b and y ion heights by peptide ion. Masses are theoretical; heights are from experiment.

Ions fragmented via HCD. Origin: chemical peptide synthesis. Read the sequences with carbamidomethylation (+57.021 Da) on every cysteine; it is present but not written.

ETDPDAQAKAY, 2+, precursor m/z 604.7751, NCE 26
(182.081 35) (y1)
(231.098 14) (b2)
(253.118 27) (y2)
(346.124 14) (b3)
(381.213 21) (y3)
(432.217 100) (y8^2+)
(452.250 30) (y4)
(478.720 1) (b9^2+)
(489.730 25) (y9^2+)
(514.238 7) (b10^2+)
(558.204 2) (b5)
(580.309 23) (y5)
(629.241 4) (b6)
(651.346 19) (y6)
(757.300 6) (b7)
(766.373 12) (y7)
(828.337 7) (b8)
(863.426 74) (y8)
(956.432 3) (b9)
(978.453 28) (y9)
(1027.469 6) (b10)
(1079.500 2) (y10)

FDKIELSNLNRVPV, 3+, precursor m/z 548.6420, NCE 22
(118.086 1) (y1)
(215.139 86) (y2)
(263.103 2) (b2)
(292.679 1) (y5^2+)
(314.207 3) (y3)
(317.166 1) (b5^2+)
(349.221 5) (y6^2+)
(373.708 3) (b6^2+)
(391.198 1) (b3)
(406.243 4) (y7^2+)
(417.224 4) (b7^2+)
(449.759 2) (y8^2+)
(470.309 5) (y4)
(474.245 8) (b8^2+)
(504.282 3) (b4)
(506.301 1) (y9^2+)
(530.787 6) (b9^2+)
(584.352 36) (y5)
(587.809 1) (b10^2+)
(633.324 4) (b5)
(665.859 19) (b11^2+)
(691.412 3) (y12^2+)
(697.436 11) (y6)
(715.394 100) (b12^2+)
(746.408 5) (b6)
(748.925 2) (y13^2+)
(763.920 1) (b13^2+)
(811.478 6) (y7)
(833.440 4) (b7)
(898.510 2) (y8)
(947.483 9) (b8)
(1060.567 1) (b9)

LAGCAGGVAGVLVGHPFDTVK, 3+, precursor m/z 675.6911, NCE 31
(147.113 38) (y1)
(185.128 100) (b2)
(242.150 33) (b3)
(246.181 9) (y2)
(347.229 19) (y3)
(402.181 19) (b4)
(450.732 8) (y8^2+)
(462.256 13) (y4)
(473.218 13) (b5)
(500.267 9) (y9^2+)
(556.809 18) (y10^2+)
(606.343 11) (y11^2+)
(634.854 32) (y12^2+)
(670.372 76) (y13^2+)
(686.329 8) (b8)
(706.377 81) (y6)
(719.906 15) (y14^2+)
(748.417 29) (y15^2+)
(757.366 6) (b9)
(776.928 98) (y16^2+)
(782.409 6) (b17^2+)
(812.446 88) (y17^2+)
(814.388 8) (b10)
(843.436 30) (y7)
(892.462 19) (y18^2+)
(900.457 79) (y8)
(913.456 11) (b11)
(920.972 57) (y19^2+)
(956.491 24) (y20^2+)
(999.526 41) (y9)
(1112.610 50) (y10)
(1211.678 9) (y11)
(1268.700 29) (y12)
(1339.737 26) (y13)

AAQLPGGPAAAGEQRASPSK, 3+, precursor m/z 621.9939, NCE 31
(143.081 6) (b2)
(147.113 1) (y1)
(234.145 1) (y2)
(271.140 32) (b3)
(331.198 5) (y3)
(384.224 5) (b4)
(387.217 1) (y7^2+)
(418.230 1) (y4)
(480.249 1) (y9^2+)
(481.277 1) (b5)
(489.267 1) (y5)
(515.767 1) (y10^2+)
(551.286 1) (y11^2+)
(586.805 1) (y12^2+)
(595.320 1) (b7)
(635.331 5) (y13^2+)
(645.368 1) (y6)
(663.842 6) (y14^2+)
(692.352 8) (y15^2+)
(740.879 100) (y16^2+)
(773.426 2) (y7)
(797.421 10) (y17^2+)
(861.450 1) (y18^2+)
(902.469 1) (y8)
(959.490 5) (y9)
(1030.528 6) (y10)
(1101.565 3) (y11)
(1172.602 1) (y12)
(1269.655 1) (y13)
(1326.676 1) (y14)
(1383.698 1) (y15)

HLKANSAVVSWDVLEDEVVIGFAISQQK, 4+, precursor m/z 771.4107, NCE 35
(127.087 11) (b3^3+)
(147.113 42) (y1)
(251.150 36) (b2)
(275.171 24) (y2)
(403.230 20) (y3)
(411.229 30) (y7^2+)
(411.235 30) (b8^2+)
(450.282 10) (b4)
(460.769 19) (b9^2+)
(490.262 89) (y4)
(603.346 37) (y5)
(654.838 100) (b12^2+)
(674.383 37) (y6)
(704.373 51) (b13^2+)
(722.394 15) (b7)
(760.915 13) (b14^2+)
(821.452 71) (y7)
(821.463 71) (b8)
(825.436 13) (b15^2+)
(878.473 96) (y8)
(882.949 25) (b16^2+)
(920.531 40) (b9)
(947.471 28) (b17^2+)
(991.557 40) (y9)
(1007.563 10) (b10)
(1090.625 16) (y10)
(1193.643 10) (b11)
(1308.670 9) (b12)
(1407.738 8) (b13)

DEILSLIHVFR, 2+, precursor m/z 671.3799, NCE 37
(175.119 14) (y1)
(245.077 100) (b2)
(322.187 11) (y2)
(336.203 2) (y5^2+)
(358.161 29) (b3)
(392.745 1) (y6^2+)
(421.256 11) (y3)
(436.261 6) (y7^2+)
(471.245 4) (b4)
(492.803 4) (y8^2+)
(558.315 43) (y4)
(671.399 39) (y5)
(784.483 23) (y6)
(871.515 81) (y7)
(984.599 56) (y8)
(1097.683 8) (y9)

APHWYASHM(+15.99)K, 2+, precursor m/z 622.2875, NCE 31
(147.113 4) (y1)
(169.097 7) (b2)
(294.148 18) (y2)
(306.156 20) (b3)
(431.207 3) (y3)
(469.713 3) (y7^2+)
(492.235 3) (b4)
(518.239 4) (y4)
(538.243 100) (y8^2+)
(549.235 3) (b9^2+)
(586.769 20) (y9^2+)
(589.276 11) (y5)
(655.299 4) (b5)
(752.340 26) (y6)
(938.419 31) (y7)
(1075.478 14) (y8)